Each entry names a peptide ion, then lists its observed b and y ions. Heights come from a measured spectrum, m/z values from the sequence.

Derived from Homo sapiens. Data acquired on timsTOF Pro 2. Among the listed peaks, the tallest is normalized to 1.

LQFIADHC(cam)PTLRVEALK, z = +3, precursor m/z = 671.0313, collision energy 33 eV
242.150 (0.76) "b2",
331.234 (0.18) "y3",
389.218 (0.70) "b3",
502.302 (0.27) "b4",
513.819 (0.57) "y9^2",
593.834 (0.84) "y10^2",
662.364 (1.00) "y11^2",
688.366 (0.54) "b6",
715.446 (0.62) "y6",
719.877 (0.28) "y12^2",
755.396 (0.13) "y13^2",
776.409 (0.28) "b13^2",
811.938 (0.70) "y14^2",
828.530 (0.61) "y7",
876.448 (0.14) "b15^2",
885.472 (0.75) "y15^2",
932.991 (0.72) "b16^2",
949.501 (0.44) "y16^2",
1026.631 (0.14) "y9",
1186.661 (0.28) "y10"

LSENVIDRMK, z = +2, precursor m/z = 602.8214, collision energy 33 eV
201.123 (0.14) "b2",
434.254 (0.34) "y3",
444.209 (0.65) "b4",
543.277 (0.27) "b5",
549.281 (1.00) "y4",
662.365 (0.26) "y5",
761.434 (0.66) "y6",
875.477 (0.84) "y7",
927.489 (0.55) "b8",
1004.519 (0.29) "y8",
1091.551 (0.26) "y9"

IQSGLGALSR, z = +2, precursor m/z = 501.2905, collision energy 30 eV
242.150 (0.16) "b2",
262.151 (0.27) "y2",
329.182 (0.39) "b3",
375.235 (0.23) "y3",
386.203 (0.27) "b4",
446.272 (0.18) "y4",
499.287 (0.10) "b5",
503.294 (0.23) "y5",
616.378 (0.18) "y6",
627.346 (0.18) "b7",
673.399 (0.16) "y7",
760.431 (1.00) "y8",
888.490 (0.05) "y9"

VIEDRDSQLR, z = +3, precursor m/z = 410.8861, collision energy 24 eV
288.203 (0.36) "y2",
387.714 (0.41) "y6^2",
445.228 (0.53) "y7^2",
472.228 (1.00) "b8^2",
503.294 (0.14) "y4",
509.749 (0.51) "y8^2",
566.291 (0.67) "y9^2",
618.321 (0.55) "y5",
728.357 (0.54) "b6"

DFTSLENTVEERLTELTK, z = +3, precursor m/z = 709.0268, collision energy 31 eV
248.160 (0.31) "y2",
263.103 (0.84) "b2",
364.150 (0.17) "b3",
490.287 (0.47) "y4",
495.285 (0.36) "y8^2",
559.806 (0.30) "y9^2",
609.340 (0.76) "y10^2",
659.864 (0.71) "y11^2",
716.886 (0.93) "y12^2",
781.407 (1.00) "y13^2",
837.949 (0.36) "y14^2",
881.465 (0.84) "y15^2",
931.989 (0.74) "y16^2",
989.563 (0.34) "y8"

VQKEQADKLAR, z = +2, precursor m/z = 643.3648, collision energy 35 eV
485.272 (0.40) "b4",
487.335 (1.00) "y4",
673.399 (0.89) "y6",
801.458 (0.92) "y7",
930.500 (0.23) "y8",
1058.595 (0.23) "y9"

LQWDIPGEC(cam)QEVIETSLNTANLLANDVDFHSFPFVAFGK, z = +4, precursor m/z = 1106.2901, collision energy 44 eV
242.150 (0.60) "b2",
422.240 (1.00) "y4",
428.229 (0.30) "b3",
521.308 (0.49) "y5",
543.256 (0.31) "b4",
656.340 (0.18) "b5",
899.433 (0.73) "y16^2",
939.457 (0.79) "b8",
1069.539 (1.00) "y19^2",
1212.603 (0.15) "y22^2",
1283.657 (0.16) "y11",
1427.706 (0.46) "y26^2"

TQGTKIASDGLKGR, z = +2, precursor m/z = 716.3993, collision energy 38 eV
388.183 (0.46) "b4",
473.319 (0.62) "y4",
516.278 (0.27) "b5",
530.341 (0.61) "y5",
629.362 (0.37) "b6",
645.368 (1.00) "y6",
700.399 (0.27) "b7",
732.400 (0.37) "y7",
803.437 (0.15) "y8",
916.521 (0.58) "y9",
1044.616 (0.28) "y10",
1072.563 (0.13) "b11",
1145.664 (0.28) "y11",
1202.685 (0.68) "y12"

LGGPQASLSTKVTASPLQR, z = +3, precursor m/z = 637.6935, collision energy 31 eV
416.262 (0.15) "y3",
500.301 (1.00) "y9^2",
513.314 (0.16) "y4",
600.346 (0.29) "y5",
650.883 (0.65) "y12^2",
671.383 (0.69) "y6",
694.399 (0.75) "y13^2",
729.917 (0.28) "y14^2",
772.431 (0.47) "y7",
842.473 (0.84) "y16^2",
871.500 (0.51) "y8",
899.495 (0.39) "y18^2",
1187.674 (0.13) "y11"

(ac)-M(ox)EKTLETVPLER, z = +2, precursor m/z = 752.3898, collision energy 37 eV
304.162 (0.28) "y2",
319.096 (0.13) "b2",
417.246 (0.38) "y3",
447.191 (0.52) "b3",
514.298 (0.99) "y4",
548.238 (0.57) "b4",
613.367 (0.12) "y5",
661.323 (0.60) "b5",
714.414 (1.00) "y6",
790.365 (0.27) "b6",
843.457 (0.67) "y7",
891.413 (0.39) "b7",
956.541 (0.12) "y8",
990.481 (0.37) "b8",
1057.589 (0.56) "y9",
1314.726 (0.41) "y11"

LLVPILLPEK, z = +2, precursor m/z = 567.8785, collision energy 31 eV
227.175 (0.69) "b2",
326.244 (0.41) "b3",
373.208 (1.00) "y3",
423.297 (0.87) "b4",
486.292 (0.34) "y4",
536.381 (0.34) "b5",
599.376 (0.49) "y5",
649.465 (0.34) "b6",
712.460 (0.57) "y6",
809.513 (0.34) "y7",
908.582 (0.33) "y8"

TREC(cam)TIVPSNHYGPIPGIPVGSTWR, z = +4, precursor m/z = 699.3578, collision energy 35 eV
361.198 (0.33) "y2",
381.184 (0.23) "b6^2",
401.714 (0.47) "y7^2",
462.246 (0.15) "y3",
535.293 (0.40) "y10^2",
547.229 (0.16) "b4",
549.278 (0.32) "y4",
606.299 (1.00) "y5",
648.277 (0.31) "b5",
648.312 (0.07) "b11^2",
705.368 (0.85) "y6",
729.843 (0.40) "b12^2",
758.354 (0.08) "b13^2",
761.361 (0.28) "b6",
802.421 (0.79) "y7",
806.880 (0.38) "b14^2",
860.429 (0.96) "b7",
863.422 (0.43) "b15^2",
940.460 (0.71) "b17^2",
997.002 (0.36) "b18^2",
1045.528 (0.24) "b19^2",
1069.579 (0.27) "y10",
1158.557 (0.17) "b10",
1295.616 (0.20) "b11",
1458.679 (0.19) "b12",
1515.701 (0.15) "b13"